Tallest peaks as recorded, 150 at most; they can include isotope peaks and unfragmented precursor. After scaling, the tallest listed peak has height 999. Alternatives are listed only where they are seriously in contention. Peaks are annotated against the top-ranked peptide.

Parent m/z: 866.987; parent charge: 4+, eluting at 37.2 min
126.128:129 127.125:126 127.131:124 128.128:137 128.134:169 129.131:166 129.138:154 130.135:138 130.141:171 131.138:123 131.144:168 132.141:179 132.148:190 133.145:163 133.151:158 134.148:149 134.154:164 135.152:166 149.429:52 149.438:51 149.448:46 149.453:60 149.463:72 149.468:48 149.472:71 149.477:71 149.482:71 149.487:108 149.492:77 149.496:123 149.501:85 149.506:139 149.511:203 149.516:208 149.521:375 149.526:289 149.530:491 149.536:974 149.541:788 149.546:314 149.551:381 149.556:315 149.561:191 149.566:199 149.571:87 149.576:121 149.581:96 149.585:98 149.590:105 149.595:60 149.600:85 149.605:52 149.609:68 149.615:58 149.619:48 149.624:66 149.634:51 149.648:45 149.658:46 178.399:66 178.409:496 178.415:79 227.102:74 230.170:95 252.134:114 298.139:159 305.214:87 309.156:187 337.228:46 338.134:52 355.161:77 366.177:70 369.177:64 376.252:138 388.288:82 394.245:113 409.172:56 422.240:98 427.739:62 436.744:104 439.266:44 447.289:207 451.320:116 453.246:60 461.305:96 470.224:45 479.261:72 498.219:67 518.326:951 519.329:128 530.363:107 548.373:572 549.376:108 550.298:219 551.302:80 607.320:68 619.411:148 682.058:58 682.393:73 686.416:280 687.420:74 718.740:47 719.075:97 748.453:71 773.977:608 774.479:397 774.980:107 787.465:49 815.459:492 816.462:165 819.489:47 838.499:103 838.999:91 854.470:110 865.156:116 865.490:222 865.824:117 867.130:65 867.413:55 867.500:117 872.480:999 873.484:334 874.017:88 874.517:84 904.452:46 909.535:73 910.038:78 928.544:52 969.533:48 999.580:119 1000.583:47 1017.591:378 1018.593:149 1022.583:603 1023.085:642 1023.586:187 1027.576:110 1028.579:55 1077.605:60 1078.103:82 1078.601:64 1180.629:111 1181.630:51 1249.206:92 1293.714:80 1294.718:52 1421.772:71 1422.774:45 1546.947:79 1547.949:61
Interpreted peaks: 451.32 is y1; 548.37 is y2; 619.41 is y3; 748.45 is y4; 819.49 is y5; 1017.59 is y7; 1546.95 is y9; 773.98 is y9²⁺; 838.50 is y10²⁺; 874.02 is y11²⁺; 909.54 is y12²⁺; 1022.58 is y14²⁺; 682.06 is y14³⁺; 865.16 is y20³⁺; 376.25 is b1; 447.29 is b2; 518.33 is b3; 686.42 is b5; 815.46 is b6; 872.48 is b7; 969.53 is b8; 1180.63 is b11; 1293.71 is b12; 1421.77 is b13; 530.36 is y2-H2O; 999.58 is y7-H2O; 1077.61 is y15-H2O²⁺; 854.47 is b7-H2O; 787.47 is a6; 252.13 is internal GPP; 298.14 is internal PAE; 309.16 is internal GPPG; 355.16 is internal QPE; 369.18 is internal APAE; 422.24 is internal PPGGI; 453.25 is internal PGGIQ; 470.22 is internal PTAEA; 498.22 is internal PEAAE; 550.30 is internal PPGGIQ; 928.54 is internal PK(tmtpro)PTAE; 305.21 is whole tag; 126.13 is reporter; 127.13 is reporter; 127.13 is reporter; 128.13 is reporter; 128.13 is reporter; 129.13 is reporter; 129.14 is reporter; 130.14 is reporter; 130.14 is reporter; 131.14 is reporter; 131.14 is reporter; 132.14 is reporter; 132.15 is reporter; 133.15 is reporter; 133.15 is reporter; 134.15 is reporter; 134.15 is reporter; 135.15 is reporter; 519.33 is b3+i; 549.38 is y2+i; 551.30 is internal PPGGIQ+i; 682.39 is y14³⁺+i; 687.42 is b5+i; 774.48 is y9²⁺+i; 774.98 is y9²⁺+2i; 816.46 is b6+i; 839.00 is y10²⁺+i; 865.49 is y20³⁺+i; 865.82 is y20³⁺+2i; 873.48 is b7+i; 874.52 is y11²⁺+i; 910.04 is y12²⁺+i; 1000.58 is y7-H2O+i; 1018.59 is y7+i; 1023.09 is y14²⁺+i; 1023.59 is y14²⁺+2i; 1078.10 is y15-H2O²⁺+i; 1078.60 is y15-H2O²⁺+2i; 1181.63 is b11+i; 1294.72 is b12+i; 1422.77 is b13+i; 1547.95 is y9+i
Candidate: (tmtpro)-AAAPAEGPPGGIQPEAAEPK(tmtpro)PTAEAPK(tmtpro)
Certainty: 99%
Modifications: a TMTpro tag on the N-terminus, a TMTpro tag on K20 and a TMTpro tag on K27
Elemental formula: C136[13C]21H253N33[15N]6O47
Calculated monoisotopic mass: 3463.9133 Da
Intensity explained: 61%
Bonds covered: 20 of 26
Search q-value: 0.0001
Protein match: Ankyrin repeat domain-containing protein 11 (ANKRD11, Q6UB99)
Position in protein: 2299-2325
Organism: Homo sapiens
Observed mass: 3463.919 Da

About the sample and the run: Derived from Homo sapiens. Protease: trypsin. Setup: Orbitrap Fusion Lumos, HCD.